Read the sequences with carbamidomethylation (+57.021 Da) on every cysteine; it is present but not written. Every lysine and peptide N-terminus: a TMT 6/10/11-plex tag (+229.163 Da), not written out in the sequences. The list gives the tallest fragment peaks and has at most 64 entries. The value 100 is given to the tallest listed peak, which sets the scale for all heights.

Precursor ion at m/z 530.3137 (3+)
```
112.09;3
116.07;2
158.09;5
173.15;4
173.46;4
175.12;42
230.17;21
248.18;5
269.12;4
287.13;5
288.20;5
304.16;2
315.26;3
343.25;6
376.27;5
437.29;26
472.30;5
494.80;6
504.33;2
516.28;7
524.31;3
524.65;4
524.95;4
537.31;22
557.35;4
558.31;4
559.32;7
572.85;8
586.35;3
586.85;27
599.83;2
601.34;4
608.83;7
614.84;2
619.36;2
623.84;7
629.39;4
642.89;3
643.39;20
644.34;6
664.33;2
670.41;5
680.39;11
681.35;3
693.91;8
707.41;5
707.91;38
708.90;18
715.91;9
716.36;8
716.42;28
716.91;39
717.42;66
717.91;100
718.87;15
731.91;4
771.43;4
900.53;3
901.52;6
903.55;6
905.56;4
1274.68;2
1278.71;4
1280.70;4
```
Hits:
- LEEDKVIER, 99%
Monoisotopic mass: 1587.9238 Da; Precursor mass error: -2.8 ppm; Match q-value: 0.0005; Source protein: RING-type E3 ubiquitin transferase (CTHT_0065750, G0SGB7); Observed mass: 1587.919 Da
Marked peaks: [(112.09, "imm. R-NH3"), (158.09, "y1-NH3"), (175.12, "y1"), (230.17, "tag ion"), (287.13, "y2-NH3"), (304.16, "y2"), (315.26, "a1"), (343.25, "b1"), (437.29, "y5^2"), (472.30, "b2"), (494.80, "y6^2"), (524.31, "precursor-H2O^3"), (524.65, "precursor-H2O^3+i"), (537.31, "b5^2"), (559.32, "y7^2"), (586.85, "b6^2"), (601.34, "b3"), (614.84, "y8-H2O^2"), (623.84, "y8^2"), (643.39, "b7^2"), (707.91, "b8^2"), (716.36, "b4")]

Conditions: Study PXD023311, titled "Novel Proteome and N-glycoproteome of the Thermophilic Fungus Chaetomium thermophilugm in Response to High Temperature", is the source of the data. Taxonomy: Thermochaetoides thermophila. Sample conditions: strain: CGMCC 3.17990; material: mycelium; medium: CCM medium; time: 3 days growth; temperature: 30, 50 and 55 °C mixed in one TMT set; fraction: 5. The proteins were cleaved with trypsin. Run on Q Exactive Plus, fragmented with HCD.